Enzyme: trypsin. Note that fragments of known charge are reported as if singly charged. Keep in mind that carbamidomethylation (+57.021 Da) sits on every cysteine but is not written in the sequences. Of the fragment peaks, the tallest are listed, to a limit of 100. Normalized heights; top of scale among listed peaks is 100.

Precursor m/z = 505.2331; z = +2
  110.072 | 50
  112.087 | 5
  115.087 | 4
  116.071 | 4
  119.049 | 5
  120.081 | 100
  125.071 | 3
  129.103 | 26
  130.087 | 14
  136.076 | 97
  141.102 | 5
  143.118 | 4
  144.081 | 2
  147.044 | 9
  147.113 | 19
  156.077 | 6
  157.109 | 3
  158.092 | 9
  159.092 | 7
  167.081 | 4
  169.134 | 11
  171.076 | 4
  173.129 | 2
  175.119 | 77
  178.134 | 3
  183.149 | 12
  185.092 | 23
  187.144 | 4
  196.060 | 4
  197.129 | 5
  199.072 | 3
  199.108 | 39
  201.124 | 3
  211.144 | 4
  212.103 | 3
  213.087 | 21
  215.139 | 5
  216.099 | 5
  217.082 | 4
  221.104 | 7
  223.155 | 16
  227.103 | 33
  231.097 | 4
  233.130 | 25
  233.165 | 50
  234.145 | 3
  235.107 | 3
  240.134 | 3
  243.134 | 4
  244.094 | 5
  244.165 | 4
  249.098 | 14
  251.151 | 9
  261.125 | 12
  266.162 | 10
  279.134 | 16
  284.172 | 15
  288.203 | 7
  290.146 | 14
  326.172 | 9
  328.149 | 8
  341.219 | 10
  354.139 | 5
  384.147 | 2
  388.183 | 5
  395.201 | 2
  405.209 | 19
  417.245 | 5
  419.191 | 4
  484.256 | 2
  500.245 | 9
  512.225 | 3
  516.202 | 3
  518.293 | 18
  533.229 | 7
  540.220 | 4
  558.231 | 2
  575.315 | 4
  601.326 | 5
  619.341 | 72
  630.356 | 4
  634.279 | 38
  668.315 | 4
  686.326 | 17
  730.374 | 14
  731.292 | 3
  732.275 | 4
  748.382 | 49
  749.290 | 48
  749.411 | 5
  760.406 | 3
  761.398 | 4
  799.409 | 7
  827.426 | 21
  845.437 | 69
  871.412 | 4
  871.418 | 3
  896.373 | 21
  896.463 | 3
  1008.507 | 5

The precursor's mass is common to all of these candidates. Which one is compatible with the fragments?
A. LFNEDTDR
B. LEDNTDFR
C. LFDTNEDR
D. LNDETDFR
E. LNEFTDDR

The answer is C. Matched ions (b and y): 3 for A, 3 for B, 6 for C, 2 for D and 3 for E.

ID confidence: near certain, 99%
Labelled peaks: 112.087 -> immonium R-NH3 | 120.081 -> immonium F | 157.109 -> y1-H2O+ | 158.092 -> y1-NH3+ | 175.119 -> y1+ | 233.165 -> a2+ | 290.146 -> y2+ | 419.191 -> y3+ | 516.202 -> y4-NH3+ | 533.229 -> y4+ | 634.279 -> y5+ | 731.292 -> y6-H2O+ | 732.275 -> y6-NH3+ | 896.373 -> y7+